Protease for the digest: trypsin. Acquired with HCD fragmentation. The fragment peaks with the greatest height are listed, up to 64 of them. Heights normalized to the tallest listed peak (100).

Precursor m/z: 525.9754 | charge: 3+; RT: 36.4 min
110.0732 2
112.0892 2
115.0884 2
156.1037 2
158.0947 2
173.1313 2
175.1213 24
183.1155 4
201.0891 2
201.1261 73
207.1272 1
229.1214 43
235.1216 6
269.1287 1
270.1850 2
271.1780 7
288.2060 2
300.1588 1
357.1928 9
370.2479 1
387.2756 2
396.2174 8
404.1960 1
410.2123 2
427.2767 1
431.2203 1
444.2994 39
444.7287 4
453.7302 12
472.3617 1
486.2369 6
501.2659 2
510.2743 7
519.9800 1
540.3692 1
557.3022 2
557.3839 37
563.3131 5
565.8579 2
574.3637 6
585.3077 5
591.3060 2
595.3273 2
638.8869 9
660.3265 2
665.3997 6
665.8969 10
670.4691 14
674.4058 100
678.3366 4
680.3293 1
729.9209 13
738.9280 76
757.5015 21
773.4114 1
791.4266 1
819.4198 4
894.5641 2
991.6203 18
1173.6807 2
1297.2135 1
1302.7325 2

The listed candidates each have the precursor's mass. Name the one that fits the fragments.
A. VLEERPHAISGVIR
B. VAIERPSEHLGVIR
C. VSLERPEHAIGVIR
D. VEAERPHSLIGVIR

The answer is VEAERPHSLIGVIR, option D. Matches among the b and y ions: 6 for A, 8 for B, 8 for C and 21 for D.

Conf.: confident, 99%
Ion assignments: 110.0732 [H immonium] | 112.0892 [R-NH3 immonium] | 158.0947 [y1-NH3] | 175.1213 [y1] | 201.0891 [int(EA)] | 201.1261 [a2] | 207.1272 [int(PH-CO)] | 229.1214 [b2] | 235.1216 [int(PH)] | 270.1850 [int(IGV)] | 271.1780 [y2-NH3] | 288.2060 [y2] | 300.1588 [b3] | 357.1928 [int(AER)] | 370.2479 [y3-NH3] | 387.2756 [y3] | 410.2123 [b7^2+] | 427.2767 [y4-NH3] | 444.2994 [y4] | 444.7287 [b8-H2O^2+] | 453.7302 [b8^2+] | 486.2369 [int(EAER)] | 501.2659 [b9-H2O^2+] | 510.2743 [b9^2+] | 557.3839 [y5] | 574.3637 [y10^2+] | 585.3077 [b5] | 595.3273 [b11^2+] | 638.8869 [y11^2+] | 665.3997 [y12-H2O^2+] | 665.8969 [y12-NH3^2+] | 670.4691 [y6] | 674.4058 [y12^2+] | 729.9209 [y13-H2O^2+] | 738.9280 [y13^2+] | 757.5015 [y7] | 791.4266 [a7] | 819.4198 [b7] | 894.5641 [y8] | 991.6203 [y9]